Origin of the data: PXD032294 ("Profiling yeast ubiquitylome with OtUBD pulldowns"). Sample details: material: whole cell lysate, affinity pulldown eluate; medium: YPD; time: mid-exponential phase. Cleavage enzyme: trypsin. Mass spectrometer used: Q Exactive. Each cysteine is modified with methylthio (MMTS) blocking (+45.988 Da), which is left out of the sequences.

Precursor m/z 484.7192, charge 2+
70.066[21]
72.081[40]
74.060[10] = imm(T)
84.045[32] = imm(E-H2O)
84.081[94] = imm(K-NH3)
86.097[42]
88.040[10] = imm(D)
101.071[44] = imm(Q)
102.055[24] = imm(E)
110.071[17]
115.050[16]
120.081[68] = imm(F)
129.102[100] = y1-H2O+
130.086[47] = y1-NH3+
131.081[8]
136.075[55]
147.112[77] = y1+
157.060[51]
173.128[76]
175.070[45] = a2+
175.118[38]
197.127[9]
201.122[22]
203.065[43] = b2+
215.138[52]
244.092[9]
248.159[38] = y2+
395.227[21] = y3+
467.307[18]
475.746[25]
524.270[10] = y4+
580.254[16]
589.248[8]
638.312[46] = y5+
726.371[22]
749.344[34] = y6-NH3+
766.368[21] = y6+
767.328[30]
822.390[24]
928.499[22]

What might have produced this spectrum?
SDQNEFTK
Probability: 99%

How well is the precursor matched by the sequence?
The calculated value is m/z 484.7196, and the resulting error is -0.9 ppm.

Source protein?
Oxysterol-binding protein homolog 3 (OSH3, P38713), residues 549 to 556.

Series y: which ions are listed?
y1, y2, y3, y4, y5 and y6.